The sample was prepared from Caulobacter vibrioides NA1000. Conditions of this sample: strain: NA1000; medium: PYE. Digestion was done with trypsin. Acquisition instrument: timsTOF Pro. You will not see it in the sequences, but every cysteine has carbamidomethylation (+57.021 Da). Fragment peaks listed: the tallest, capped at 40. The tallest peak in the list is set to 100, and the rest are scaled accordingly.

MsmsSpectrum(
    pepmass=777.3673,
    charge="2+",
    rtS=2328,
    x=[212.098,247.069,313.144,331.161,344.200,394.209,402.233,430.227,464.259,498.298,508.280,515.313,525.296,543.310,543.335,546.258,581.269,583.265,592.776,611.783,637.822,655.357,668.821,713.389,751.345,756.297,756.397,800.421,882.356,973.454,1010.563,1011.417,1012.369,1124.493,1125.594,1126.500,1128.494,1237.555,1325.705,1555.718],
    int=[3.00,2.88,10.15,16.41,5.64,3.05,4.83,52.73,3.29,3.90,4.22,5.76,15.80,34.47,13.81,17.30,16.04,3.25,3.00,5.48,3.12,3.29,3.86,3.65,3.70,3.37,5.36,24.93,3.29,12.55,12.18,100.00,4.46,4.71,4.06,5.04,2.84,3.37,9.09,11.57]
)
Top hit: none found